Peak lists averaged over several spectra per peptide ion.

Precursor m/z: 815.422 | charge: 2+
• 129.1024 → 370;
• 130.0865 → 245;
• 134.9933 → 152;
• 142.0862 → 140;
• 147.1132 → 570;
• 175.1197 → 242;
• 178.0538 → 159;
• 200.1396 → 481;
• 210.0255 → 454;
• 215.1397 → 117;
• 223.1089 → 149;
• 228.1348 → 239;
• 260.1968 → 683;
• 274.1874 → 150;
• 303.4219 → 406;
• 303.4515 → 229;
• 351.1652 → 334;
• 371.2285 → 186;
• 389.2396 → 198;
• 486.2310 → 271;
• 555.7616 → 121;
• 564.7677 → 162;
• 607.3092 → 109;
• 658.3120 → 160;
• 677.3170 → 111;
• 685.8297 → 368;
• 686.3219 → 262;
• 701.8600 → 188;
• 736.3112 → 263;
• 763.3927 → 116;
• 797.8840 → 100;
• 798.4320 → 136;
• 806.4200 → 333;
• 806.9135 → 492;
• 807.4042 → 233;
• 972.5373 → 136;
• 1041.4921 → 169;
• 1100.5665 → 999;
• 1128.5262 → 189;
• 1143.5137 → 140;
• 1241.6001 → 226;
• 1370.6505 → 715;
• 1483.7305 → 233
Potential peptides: {"NIGGC[+57.0215]RPSAQSLEIK": "99%"}
Theoretical neutral mass: 1628.8304 Da | Matched intensity: 60% | Cleavages seen: 7 of 14 | Order not shown by the fragments: N1-I2, G3-R6, P7-Q10
Peak identities: y1 147.1132, y2 260.1968, y3 389.2396, y9 972.5373, y13^2+ 701.8600, b2 228.1348, b6 658.3120, b10 1041.4921, b11 1128.5262, b11^2+ 564.7677, b12 1241.6001, b13 1370.6505, b13^2+ 685.8297, b14 1483.7305, y1-18 129.1024, y1-17 130.0865, y3-18 371.2285, b11-18^2+ 555.7616, b13-17^2+ 677.3170, a2 200.1396, parent-18^2+ 806.4200, parent-17^2+ 806.9135, b13^2+ isotope 686.3219, parent-17^2+ isotope 807.4042

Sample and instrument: Sample: Escherichia coli. Precursors were fragmented using HCD.